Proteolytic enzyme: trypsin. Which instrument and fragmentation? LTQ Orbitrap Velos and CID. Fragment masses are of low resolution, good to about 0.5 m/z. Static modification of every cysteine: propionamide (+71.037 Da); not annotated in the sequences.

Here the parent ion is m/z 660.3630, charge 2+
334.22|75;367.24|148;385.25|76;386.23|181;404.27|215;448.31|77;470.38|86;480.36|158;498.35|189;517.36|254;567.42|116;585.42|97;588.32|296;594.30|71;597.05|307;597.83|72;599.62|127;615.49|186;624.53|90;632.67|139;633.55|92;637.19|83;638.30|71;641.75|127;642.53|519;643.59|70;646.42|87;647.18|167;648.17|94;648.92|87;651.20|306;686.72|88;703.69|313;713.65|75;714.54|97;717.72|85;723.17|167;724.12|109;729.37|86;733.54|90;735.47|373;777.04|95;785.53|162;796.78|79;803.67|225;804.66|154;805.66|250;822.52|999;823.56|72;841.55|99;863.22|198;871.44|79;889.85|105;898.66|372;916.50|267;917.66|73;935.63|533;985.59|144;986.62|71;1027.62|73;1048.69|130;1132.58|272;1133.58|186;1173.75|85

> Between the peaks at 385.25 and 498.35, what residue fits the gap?
The distance between the peaks is 113.10, which fits the residue mass of leucine or isoleucine (L/I), 113.08.

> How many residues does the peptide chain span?
12 residues.

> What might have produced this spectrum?
1) EAALLSFALEQK	near certain, 99%

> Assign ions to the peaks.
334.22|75 [?];367.24|148 [b4-H2O];385.25|76 [b4];386.23|181 [y3-H2O];404.27|215 [y3];448.31|77 [?];470.38|86 [a5];480.36|158 [b5-H2O];498.35|189 [b5];517.36|254 [y4];567.42|116 [b6-H2O];585.42|97 [b6];588.32|296 [y5];594.30|71 [?];597.05|307 [?];597.83|72 [?];599.62|127 [?];615.49|186 [?];624.53|90 [?];632.67|139 [?];633.55|92 [?];637.19|83 [?];638.30|71 [?];641.75|127 [?];642.53|519 [?];643.59|70 [?];646.42|87 [?];647.18|167 [?];648.17|94 [?];648.92|87 [?];651.20|306 [precursor-H2O++];686.72|88 [?];703.69|313 [?];713.65|75 [?];714.54|97 [?];717.72|85 [?];723.17|167 [?];724.12|109 [?];729.37|86 [?];733.54|90 [?];735.47|373 [y6];777.04|95 [?];785.53|162 [b8-H2O];796.78|79 [?];803.67|225 [?];804.66|154 [?];805.66|250 [?];822.52|999 [y7];823.56|72 [y7 M+1];841.55|99 [?];863.22|198 [?];871.44|79 [?];889.85|105 [?];898.66|372 [?];916.50|267 [b9];917.66|73 [?];935.63|533 [y8];985.59|144 [?];986.62|71 [?];1027.62|73 [b10-H2O];1048.69|130 [y9];1132.58|272 [?];1133.58|186 [?];1173.75|85 [b11 or y11-NH3]

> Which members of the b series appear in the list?
b4, b5, b6 and b9.

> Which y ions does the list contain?
y3, y4, y5, y6, y7, y8 and y9.

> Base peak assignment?
The ion y7 gives the peak at m/z 822.52; it corresponds to the last 7 residues (SFALEQK), charge 1+.

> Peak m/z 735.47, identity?
The identity of the m/z 735.47 peak is y6: the last 6 residues (FALEQK), charge 1+.